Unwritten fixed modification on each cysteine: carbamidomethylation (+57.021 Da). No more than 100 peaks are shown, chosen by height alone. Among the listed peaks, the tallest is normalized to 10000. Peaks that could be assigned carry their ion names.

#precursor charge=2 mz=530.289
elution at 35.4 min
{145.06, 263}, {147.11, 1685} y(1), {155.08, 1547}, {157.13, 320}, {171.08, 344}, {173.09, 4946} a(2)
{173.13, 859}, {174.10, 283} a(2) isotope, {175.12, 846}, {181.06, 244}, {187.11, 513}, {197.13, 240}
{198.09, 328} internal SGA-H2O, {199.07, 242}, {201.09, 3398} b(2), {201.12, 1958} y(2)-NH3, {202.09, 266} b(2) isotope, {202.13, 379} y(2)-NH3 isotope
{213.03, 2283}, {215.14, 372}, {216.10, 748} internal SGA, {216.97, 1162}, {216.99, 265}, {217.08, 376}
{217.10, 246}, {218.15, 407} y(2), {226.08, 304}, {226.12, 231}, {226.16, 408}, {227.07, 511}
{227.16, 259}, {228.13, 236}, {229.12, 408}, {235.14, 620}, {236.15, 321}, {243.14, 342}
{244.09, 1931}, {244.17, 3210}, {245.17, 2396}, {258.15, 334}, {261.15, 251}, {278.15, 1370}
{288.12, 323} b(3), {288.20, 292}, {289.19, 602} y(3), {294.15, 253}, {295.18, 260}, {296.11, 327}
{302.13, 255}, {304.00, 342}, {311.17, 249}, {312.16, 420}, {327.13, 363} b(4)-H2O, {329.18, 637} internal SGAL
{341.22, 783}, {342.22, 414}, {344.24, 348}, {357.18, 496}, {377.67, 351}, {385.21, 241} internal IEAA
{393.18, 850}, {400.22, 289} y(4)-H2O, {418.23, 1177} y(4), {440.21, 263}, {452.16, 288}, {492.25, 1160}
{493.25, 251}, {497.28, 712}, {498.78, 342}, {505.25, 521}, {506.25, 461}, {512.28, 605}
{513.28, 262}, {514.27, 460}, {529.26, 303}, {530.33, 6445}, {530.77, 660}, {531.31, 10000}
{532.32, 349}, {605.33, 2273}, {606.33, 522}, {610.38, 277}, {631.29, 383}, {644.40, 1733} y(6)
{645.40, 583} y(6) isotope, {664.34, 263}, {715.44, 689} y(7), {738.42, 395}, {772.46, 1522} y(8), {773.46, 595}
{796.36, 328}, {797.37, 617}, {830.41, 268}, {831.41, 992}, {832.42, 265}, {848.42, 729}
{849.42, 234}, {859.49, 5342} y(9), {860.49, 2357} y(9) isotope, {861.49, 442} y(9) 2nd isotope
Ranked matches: {"AESGALIEAAK": "almost certain"}
Modified residues: none
Molecular formula: C45H78N12O17
Backbone bonds with an ion: 8 of 10
Measured neutral mass: 1058.563 Da

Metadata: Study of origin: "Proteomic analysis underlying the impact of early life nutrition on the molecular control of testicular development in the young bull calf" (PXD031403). The sample was sourced from Bos taurus. Sample conditions: material: testes parenchyma. Cleavage enzyme: trypsin. The peptide ions were fragmented by HCD; the mass spectrometer was Q Exactive.